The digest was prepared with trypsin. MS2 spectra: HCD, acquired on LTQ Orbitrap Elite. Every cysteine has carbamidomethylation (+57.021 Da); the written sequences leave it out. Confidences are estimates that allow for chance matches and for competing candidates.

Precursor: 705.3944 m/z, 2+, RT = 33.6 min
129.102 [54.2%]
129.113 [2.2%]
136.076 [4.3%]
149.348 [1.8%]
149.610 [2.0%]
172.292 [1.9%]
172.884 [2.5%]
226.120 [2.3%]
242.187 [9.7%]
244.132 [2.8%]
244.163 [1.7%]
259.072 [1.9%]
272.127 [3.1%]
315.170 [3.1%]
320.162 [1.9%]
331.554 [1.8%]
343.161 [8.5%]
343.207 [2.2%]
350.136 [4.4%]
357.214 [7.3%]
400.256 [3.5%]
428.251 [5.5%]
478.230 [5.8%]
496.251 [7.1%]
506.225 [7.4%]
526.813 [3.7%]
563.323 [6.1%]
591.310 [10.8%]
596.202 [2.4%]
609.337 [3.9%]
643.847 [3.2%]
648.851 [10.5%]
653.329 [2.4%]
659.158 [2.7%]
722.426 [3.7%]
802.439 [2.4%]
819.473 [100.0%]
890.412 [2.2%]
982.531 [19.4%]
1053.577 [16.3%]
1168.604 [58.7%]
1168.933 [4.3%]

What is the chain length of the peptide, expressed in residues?
12 amino acid residues.

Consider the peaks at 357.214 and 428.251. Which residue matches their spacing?
The two peaks differ by 71.037; this matches alanine (A), residue mass 71.037.

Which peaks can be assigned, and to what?
imm(R) 129.113, imm(Y) 136.076, b2 242.187, int KD 244.132, int DAY 350.136, b3 357.214, a4 400.256, b4 428.251, int KDAY 478.230, y4 496.251, a5 563.323, b5 591.310, y5 609.337, y11(2+) 648.851, y6 722.426, y7-NH3 802.439, y7 819.473, y8 982.531, y9 1053.577, y10 1168.604

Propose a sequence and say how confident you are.
1. LKDAYPILYTGR (confident)